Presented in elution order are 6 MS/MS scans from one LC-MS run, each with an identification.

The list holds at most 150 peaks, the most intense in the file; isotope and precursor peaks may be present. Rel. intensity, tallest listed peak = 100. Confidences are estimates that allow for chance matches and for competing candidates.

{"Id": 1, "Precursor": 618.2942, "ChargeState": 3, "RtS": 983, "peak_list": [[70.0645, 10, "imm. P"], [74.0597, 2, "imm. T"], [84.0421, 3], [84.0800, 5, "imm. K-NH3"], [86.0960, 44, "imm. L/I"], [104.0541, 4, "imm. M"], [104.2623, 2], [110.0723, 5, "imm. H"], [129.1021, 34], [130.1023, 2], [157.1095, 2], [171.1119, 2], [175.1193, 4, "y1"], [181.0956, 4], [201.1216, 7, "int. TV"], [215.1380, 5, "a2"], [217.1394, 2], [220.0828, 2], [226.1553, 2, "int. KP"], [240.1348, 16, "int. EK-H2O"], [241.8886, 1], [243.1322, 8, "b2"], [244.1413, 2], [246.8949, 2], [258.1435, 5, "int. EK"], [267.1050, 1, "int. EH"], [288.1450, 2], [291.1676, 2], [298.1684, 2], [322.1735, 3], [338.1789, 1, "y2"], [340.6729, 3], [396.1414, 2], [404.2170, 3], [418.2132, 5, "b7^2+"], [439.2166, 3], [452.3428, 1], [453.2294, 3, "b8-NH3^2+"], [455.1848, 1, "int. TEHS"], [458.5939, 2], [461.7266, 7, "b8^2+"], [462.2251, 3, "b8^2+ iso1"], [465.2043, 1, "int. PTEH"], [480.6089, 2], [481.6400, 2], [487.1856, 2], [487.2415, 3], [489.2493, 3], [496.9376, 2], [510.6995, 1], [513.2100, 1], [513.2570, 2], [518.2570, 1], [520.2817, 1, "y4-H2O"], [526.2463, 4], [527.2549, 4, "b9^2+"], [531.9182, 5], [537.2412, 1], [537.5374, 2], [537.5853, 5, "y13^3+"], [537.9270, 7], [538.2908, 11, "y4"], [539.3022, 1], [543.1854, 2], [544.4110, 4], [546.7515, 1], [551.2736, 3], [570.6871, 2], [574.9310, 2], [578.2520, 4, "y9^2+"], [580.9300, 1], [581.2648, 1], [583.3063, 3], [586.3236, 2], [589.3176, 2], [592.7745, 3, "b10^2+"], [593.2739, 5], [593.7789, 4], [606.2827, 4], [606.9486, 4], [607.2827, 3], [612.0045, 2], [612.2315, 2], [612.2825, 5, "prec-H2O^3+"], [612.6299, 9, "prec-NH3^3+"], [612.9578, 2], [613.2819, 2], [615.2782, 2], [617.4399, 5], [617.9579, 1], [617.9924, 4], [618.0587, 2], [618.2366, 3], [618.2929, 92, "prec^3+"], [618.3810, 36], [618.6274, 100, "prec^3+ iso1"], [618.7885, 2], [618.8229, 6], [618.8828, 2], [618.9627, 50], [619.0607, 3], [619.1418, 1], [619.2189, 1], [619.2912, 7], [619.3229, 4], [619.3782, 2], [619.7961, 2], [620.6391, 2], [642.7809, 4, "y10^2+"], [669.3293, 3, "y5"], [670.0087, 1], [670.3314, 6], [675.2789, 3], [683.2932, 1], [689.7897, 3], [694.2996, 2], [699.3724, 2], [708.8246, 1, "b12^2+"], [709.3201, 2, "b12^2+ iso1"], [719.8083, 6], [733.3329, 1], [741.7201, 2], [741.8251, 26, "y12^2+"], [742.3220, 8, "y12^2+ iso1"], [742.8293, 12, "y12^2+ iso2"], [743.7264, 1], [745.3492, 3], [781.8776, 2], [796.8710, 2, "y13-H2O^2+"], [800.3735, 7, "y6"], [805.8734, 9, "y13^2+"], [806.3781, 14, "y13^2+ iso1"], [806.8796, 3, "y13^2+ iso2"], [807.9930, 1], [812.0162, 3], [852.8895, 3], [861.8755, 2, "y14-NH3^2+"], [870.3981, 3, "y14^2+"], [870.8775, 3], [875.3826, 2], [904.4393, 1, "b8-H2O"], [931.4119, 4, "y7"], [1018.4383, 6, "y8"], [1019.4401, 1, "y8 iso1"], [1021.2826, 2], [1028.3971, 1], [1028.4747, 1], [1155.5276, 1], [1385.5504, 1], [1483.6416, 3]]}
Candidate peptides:
- LEKPTEHSMMMTVYR (0.99)
Chemical formula: C79H129N21O24S3
Monoisotopic mass: 1851.8681 Da
Error: -4.0 ppm
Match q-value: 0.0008
Measured neutral mass: 1851.861 Da

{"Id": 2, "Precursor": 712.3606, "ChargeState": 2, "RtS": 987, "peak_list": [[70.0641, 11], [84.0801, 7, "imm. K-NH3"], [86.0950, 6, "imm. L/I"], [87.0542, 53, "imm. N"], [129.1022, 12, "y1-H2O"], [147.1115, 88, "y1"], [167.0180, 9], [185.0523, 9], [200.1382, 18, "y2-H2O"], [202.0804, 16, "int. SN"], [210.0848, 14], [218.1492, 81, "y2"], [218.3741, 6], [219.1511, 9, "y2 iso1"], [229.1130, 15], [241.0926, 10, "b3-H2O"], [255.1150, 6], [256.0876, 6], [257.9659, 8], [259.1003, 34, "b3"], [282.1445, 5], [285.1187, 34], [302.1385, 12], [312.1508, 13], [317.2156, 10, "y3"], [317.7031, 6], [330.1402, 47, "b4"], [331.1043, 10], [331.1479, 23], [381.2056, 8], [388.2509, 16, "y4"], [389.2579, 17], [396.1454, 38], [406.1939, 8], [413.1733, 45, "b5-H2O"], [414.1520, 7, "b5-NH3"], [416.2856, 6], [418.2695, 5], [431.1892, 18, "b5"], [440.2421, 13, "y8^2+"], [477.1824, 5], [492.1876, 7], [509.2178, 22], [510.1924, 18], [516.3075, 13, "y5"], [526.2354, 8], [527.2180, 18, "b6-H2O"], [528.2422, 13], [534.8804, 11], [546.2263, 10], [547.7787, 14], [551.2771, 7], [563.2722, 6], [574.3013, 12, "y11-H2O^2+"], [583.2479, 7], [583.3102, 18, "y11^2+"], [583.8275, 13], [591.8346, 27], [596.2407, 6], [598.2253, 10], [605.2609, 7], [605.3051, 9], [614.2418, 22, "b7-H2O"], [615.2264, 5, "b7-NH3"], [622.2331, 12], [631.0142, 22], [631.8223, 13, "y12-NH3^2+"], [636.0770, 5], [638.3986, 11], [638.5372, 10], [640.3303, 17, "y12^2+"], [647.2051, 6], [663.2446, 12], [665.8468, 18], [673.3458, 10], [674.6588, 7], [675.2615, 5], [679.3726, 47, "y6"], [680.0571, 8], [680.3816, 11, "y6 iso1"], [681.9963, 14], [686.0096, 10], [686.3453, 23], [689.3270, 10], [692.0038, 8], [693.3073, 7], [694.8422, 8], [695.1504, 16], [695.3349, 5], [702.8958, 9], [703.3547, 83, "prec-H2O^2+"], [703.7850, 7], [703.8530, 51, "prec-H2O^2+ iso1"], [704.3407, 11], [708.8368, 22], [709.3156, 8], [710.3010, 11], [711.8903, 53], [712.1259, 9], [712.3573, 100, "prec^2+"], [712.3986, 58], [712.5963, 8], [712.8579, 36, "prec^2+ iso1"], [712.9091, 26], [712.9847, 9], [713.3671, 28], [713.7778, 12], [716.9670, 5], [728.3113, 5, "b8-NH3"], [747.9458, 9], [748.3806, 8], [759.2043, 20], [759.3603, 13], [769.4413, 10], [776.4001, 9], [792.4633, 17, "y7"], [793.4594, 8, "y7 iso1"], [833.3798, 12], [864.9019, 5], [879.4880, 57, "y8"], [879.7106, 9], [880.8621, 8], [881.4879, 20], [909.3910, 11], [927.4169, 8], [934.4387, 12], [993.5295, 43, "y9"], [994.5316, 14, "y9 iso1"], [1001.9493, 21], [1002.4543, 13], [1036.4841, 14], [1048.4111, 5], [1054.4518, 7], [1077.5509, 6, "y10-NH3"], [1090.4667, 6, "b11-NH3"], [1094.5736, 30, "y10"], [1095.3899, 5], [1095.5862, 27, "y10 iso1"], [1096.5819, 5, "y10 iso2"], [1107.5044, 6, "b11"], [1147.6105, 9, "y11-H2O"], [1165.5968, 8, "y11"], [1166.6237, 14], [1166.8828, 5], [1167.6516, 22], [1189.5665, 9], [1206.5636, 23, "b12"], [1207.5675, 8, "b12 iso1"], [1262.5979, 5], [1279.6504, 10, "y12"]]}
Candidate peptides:
- GSNATNSLYQAVAK (0.99)
Chemical formula: C60H98N18O22
Monoisotopic mass: 1422.7103 Da
Error: -2.6 ppm
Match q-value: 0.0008
Measured neutral mass: 1422.707 Da

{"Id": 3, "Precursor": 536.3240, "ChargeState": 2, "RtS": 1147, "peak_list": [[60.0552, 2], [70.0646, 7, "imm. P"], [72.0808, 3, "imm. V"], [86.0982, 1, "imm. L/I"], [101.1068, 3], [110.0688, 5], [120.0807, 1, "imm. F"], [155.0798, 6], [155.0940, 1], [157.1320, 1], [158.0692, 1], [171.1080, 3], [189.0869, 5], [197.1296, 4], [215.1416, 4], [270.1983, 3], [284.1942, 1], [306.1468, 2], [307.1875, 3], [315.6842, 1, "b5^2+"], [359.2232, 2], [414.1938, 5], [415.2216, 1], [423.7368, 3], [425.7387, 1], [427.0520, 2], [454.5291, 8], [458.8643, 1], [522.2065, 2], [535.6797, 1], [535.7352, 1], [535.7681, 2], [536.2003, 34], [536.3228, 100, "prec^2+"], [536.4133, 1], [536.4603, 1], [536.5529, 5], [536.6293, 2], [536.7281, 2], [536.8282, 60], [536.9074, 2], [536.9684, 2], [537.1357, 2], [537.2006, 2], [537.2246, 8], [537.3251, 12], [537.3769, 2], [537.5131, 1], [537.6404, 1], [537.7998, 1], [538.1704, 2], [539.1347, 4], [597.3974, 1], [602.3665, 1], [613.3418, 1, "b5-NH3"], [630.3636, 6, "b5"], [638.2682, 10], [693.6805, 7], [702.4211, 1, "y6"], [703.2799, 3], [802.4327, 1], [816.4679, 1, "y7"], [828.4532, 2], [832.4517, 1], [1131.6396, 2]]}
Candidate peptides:
- RVNFIPGLR (0.90)
Chemical formula: C49H82N16O11
Monoisotopic mass: 1070.6349 Da
Error: -1.4 ppm
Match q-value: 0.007
Measured neutral mass: 1070.633 Da

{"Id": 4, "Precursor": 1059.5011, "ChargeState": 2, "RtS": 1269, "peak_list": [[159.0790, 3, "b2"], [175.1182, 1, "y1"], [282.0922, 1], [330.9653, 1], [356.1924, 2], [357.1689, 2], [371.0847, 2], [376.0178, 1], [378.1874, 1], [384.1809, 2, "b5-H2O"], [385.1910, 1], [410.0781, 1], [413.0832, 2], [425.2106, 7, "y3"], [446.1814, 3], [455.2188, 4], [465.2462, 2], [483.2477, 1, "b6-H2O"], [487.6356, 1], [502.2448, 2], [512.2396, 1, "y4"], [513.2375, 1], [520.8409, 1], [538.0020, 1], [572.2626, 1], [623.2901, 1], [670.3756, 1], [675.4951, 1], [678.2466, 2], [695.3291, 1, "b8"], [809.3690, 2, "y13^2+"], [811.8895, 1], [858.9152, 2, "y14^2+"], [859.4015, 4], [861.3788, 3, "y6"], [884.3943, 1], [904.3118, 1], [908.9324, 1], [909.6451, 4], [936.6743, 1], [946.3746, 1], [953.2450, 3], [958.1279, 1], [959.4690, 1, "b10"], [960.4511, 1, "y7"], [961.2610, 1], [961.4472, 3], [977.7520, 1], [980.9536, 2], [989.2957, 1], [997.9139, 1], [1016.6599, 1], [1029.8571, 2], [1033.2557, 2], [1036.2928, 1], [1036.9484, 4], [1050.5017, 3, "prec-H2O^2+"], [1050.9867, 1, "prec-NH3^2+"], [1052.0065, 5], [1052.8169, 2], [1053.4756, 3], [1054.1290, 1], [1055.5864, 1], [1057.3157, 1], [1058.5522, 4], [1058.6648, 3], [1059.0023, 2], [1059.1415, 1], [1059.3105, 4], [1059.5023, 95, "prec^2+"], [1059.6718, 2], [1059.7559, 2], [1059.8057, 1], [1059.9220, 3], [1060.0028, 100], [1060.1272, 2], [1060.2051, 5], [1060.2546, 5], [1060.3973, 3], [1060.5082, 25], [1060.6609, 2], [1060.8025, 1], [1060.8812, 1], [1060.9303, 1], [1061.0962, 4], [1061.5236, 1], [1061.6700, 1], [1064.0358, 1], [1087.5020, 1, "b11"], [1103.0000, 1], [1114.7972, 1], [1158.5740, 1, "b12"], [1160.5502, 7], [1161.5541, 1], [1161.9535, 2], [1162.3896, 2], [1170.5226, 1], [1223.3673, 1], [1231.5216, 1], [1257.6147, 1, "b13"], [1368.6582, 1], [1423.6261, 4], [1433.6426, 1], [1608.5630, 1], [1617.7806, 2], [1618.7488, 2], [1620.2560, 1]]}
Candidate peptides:
- SAGSVVGHYTQAVWYSSYR (0.99)
Chemical formula: C96H136N26O29
Monoisotopic mass: 2116.9967 Da
Error: -4.2 ppm
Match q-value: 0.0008
Measured neutral mass: 2116.988 Da

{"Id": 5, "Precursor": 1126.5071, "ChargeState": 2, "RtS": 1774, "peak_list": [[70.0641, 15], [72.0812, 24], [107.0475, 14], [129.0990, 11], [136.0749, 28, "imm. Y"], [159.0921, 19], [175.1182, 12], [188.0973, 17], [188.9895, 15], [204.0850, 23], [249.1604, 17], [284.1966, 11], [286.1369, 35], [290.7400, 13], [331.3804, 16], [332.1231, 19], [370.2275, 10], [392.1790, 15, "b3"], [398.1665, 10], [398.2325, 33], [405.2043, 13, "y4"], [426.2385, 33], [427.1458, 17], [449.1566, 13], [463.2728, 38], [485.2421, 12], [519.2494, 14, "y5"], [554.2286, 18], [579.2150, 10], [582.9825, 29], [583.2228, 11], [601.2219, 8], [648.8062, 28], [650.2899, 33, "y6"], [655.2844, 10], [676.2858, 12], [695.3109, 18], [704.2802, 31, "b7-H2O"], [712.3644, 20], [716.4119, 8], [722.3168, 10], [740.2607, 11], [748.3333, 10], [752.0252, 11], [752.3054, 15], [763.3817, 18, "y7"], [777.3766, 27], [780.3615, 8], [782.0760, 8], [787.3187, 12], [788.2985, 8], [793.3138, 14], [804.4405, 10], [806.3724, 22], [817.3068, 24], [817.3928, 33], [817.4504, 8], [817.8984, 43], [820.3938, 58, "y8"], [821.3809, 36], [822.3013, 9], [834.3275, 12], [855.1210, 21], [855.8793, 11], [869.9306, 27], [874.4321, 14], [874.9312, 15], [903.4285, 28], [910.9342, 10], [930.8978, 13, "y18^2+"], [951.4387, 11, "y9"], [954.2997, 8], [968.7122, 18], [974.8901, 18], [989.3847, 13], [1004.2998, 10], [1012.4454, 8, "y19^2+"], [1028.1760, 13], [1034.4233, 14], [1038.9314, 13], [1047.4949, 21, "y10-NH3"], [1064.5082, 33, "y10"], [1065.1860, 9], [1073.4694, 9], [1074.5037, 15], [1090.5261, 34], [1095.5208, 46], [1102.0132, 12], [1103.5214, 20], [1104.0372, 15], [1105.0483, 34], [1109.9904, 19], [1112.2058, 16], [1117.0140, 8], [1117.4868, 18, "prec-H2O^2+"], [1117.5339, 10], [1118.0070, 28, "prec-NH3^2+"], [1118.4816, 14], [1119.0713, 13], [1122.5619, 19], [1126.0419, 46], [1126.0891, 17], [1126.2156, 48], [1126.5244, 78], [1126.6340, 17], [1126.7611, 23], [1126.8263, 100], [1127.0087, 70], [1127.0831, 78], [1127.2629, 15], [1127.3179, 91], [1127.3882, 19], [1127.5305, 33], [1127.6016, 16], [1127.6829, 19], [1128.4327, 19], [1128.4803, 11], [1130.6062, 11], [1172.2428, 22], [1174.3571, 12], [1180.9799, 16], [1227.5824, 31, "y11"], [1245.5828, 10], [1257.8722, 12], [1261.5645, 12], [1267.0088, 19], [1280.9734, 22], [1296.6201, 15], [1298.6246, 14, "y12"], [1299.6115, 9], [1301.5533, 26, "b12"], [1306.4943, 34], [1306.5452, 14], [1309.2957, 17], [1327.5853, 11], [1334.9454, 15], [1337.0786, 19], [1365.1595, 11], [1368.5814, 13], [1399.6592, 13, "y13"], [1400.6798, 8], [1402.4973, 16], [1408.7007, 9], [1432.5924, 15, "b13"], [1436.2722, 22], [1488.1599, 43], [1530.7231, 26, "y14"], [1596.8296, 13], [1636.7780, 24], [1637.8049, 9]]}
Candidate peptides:
- LDYAGSDMTAYLMGLMNNSGK (0.99)
Chemical formula: C95H150N24O33S3
Monoisotopic mass: 2250.9959 Da
Error: +1.7 ppm
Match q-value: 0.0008
Measured neutral mass: 2251.000 Da

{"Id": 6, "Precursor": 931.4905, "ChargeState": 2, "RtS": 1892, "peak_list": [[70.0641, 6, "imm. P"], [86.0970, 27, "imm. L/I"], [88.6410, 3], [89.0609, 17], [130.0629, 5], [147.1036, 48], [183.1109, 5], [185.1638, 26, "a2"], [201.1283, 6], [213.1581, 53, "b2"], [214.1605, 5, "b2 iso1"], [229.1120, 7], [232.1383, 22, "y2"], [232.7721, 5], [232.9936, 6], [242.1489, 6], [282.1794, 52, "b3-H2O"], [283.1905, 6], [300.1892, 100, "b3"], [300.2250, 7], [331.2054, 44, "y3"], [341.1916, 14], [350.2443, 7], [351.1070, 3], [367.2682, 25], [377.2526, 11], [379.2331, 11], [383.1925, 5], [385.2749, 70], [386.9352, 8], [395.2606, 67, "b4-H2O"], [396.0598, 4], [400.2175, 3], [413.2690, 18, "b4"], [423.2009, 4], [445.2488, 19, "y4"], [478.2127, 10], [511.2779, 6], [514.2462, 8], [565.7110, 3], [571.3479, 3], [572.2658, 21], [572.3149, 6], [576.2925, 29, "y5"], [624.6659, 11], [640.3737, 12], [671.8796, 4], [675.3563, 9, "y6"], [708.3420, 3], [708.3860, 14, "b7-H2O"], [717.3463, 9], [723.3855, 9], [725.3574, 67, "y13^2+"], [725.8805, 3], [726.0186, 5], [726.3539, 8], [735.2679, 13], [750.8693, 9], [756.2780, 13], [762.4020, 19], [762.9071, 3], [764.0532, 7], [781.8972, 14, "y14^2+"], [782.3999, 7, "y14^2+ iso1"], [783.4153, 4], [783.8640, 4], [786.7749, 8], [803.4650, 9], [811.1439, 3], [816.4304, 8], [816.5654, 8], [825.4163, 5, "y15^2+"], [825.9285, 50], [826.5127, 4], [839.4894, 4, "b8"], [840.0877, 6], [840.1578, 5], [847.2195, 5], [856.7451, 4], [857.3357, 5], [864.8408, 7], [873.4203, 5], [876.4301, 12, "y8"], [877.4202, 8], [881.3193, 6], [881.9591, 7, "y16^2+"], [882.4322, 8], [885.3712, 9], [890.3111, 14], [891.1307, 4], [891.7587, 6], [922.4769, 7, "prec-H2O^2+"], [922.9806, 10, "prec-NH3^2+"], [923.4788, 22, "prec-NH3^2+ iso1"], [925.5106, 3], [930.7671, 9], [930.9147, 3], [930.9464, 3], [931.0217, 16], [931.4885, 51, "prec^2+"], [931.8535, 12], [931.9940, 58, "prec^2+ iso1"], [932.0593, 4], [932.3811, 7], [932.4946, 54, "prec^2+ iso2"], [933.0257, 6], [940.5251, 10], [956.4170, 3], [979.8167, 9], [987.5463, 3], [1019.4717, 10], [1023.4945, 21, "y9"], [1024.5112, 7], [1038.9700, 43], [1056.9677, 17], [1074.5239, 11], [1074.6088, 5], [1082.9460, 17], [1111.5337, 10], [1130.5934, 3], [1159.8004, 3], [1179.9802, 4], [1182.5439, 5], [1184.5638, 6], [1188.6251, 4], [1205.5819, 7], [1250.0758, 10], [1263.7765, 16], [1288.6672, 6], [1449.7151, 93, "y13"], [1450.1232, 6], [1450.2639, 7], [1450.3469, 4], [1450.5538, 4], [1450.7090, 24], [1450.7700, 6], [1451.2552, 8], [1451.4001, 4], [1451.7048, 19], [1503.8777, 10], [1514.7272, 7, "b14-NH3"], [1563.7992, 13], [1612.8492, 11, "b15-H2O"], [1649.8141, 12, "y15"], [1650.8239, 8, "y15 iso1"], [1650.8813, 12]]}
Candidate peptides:
- VLSLPTDLFNSVMNVGR (0.99)
Chemical formula: C82H136N22O25S
Monoisotopic mass: 1860.9768 Da
Error: -5.5 ppm
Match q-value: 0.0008
Measured neutral mass: 1860.966 Da

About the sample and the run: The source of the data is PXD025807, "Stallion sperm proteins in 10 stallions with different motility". The sample was prepared from Equus caballus. Sample conditions: material: spermatozoa; method: reversed-phase UHPLC, positive ESI, Q-TOF, auto MS/MS, label-free. The protein sample was treated with trypsin for digestion. Fragmentation by CID.